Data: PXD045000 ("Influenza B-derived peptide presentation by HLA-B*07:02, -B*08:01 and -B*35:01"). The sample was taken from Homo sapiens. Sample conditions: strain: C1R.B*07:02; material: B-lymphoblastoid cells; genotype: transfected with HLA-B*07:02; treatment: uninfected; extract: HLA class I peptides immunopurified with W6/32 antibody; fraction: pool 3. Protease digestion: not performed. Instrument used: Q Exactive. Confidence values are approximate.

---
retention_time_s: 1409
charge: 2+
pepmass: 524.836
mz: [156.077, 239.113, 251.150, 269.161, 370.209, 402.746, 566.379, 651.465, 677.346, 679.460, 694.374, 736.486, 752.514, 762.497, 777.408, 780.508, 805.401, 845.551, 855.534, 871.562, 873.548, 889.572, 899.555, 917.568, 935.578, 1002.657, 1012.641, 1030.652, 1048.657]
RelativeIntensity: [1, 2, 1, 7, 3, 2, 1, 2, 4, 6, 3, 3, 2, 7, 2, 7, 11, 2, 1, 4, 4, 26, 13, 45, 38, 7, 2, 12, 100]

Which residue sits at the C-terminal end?
L/I, that is, leucine or isoleucine.

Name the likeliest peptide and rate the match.
LPRKAITHL
Assignment confidence: 99%

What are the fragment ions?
[(269.161, "y2"), (370.209, "y3"), (935.578, "y8"), (566.379, "b5"), (679.460, "b6"), (780.508, "b7"), (917.568, "b8"), (251.150, "y2-H2O"), (762.497, "b7-H2O"), (899.555, "b8-H2O"), (651.465, "a6"), (752.514, "a7"), (889.572, "a8"), (1048.657, "precursor")]

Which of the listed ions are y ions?
y2, y3 and y8.